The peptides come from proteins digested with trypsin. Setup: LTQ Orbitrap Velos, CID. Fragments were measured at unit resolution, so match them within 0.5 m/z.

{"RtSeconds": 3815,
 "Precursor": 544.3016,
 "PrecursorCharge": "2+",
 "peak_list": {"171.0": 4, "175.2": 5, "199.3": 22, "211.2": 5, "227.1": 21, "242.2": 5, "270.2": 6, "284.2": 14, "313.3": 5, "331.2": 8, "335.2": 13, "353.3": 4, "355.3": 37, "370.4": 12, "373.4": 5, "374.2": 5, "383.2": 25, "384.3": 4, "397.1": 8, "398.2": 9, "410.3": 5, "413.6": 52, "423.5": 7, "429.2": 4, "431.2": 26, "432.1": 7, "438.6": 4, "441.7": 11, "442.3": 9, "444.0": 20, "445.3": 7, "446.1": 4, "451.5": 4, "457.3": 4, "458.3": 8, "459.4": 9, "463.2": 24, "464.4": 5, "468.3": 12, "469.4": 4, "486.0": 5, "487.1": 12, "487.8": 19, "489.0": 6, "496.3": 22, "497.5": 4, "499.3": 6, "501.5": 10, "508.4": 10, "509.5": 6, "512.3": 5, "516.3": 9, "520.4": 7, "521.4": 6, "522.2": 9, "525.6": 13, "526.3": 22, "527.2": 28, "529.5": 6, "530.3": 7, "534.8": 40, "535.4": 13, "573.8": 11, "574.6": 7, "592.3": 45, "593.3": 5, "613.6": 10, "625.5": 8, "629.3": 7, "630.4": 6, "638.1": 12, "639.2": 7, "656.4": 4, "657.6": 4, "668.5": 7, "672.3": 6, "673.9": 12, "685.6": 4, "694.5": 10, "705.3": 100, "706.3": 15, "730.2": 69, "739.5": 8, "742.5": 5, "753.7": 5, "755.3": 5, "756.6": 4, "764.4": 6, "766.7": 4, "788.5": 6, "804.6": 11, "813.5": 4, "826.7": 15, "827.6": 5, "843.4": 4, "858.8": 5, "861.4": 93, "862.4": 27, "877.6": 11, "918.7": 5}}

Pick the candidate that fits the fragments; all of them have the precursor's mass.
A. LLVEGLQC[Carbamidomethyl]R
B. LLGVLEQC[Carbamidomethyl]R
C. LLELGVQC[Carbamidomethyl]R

Best fit: B
Matched b and y ions by option: 10 for A, 16 for B and 11 for C.

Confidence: secure
What each peak is: y5 (705.3), y7 (861.4), y4 (592.3), y7 isotope (862.4), y7++ (431.2), b4 (383.2), y3 (463.2), a2 (199.3), b5 (496.3), b2 (227.1), y8++ (487.8), y5 isotope (706.3), b3 (284.2), p-H2O++ (535.4), y2 (335.2), a5 (468.3), b6 (625.5), y3 isotope (464.4), y4 isotope (593.3), y1 (175.2), b4 isotope (384.3), y7-H2O (843.4)